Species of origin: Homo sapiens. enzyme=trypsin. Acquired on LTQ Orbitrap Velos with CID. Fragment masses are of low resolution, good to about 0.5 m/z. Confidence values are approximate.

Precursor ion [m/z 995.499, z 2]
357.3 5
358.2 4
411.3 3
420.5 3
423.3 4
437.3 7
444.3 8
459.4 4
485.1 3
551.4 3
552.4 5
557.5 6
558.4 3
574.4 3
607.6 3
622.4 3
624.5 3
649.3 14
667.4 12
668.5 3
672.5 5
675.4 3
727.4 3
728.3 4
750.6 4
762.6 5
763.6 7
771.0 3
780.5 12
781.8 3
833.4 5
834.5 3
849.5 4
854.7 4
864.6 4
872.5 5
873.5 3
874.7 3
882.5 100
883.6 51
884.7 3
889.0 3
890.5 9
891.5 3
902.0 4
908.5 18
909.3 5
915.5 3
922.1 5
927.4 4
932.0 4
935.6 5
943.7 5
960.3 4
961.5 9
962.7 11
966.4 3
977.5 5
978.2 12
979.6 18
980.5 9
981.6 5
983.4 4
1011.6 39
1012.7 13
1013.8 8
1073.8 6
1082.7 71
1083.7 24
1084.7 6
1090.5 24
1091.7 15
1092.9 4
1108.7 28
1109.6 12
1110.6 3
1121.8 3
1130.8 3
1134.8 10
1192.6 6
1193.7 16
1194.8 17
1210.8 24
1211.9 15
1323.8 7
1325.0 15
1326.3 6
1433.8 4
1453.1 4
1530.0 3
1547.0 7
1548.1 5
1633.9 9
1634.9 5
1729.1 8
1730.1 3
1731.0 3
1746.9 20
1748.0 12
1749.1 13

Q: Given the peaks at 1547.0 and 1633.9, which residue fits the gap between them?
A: The step is 86.9; serine (S) has residue mass 87.0 and matches it.

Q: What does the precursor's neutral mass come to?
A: Result 1988.983 Da; calc: (m/z − 1.00728) × 2.

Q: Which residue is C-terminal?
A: Lysine [K].

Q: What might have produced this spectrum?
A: SFSSEELQAEPLDLSLPK
Probability correct: 0.99

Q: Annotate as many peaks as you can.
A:
y(3)+ 357.3
y(4)+ 444.3
y(5)+ 557.5
y(6)+ 672.5
y(8)+ 882.5
y(9)+ 1011.6
y(10)+ 1082.7
y(11)+ 1210.8
y(12)+ 1323.8
b(6)+ 667.4
b(7)+ 780.5
b(8)+ 908.5
b(9)+ 979.6
b(10)+ 1108.7
b(13)+ 1433.8
b(14)+ 1547.0
b(15)+ 1633.9
b(16)+ 1746.9
y(8)-H2O+ 864.6
y(11)-NH3+ 1193.7
b(6)-H2O+ 649.3
b(8)-H2O+ 890.5
b(9)-H2O+ 961.5
b(9)-NH3+ 962.7
b(10)-H2O+ 1090.5
y(5)+ isotope 558.4
b(6)+ isotope 668.5
y(8)+ isotope 883.6
b(8)+ isotope 909.3
b(9)+ isotope 980.5
y(9)+ isotope 1012.7
y(10)+ isotope 1083.7
b(10)-H2O+ isotope 1091.7
b(10)+ isotope 1109.6
y(11)+ isotope 1211.9
b(14)+ isotope 1548.1
b(15)+ isotope 1634.9
b(16)+ isotope 1748.0

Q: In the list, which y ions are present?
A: y3, y4, y5, y6, y8, y9, y10, y11 and y12.

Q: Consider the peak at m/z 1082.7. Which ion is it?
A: Ion y(10)+ is the peak at m/z 1082.7: the last 10 residues (AEPLDLSLPK), charge 1+.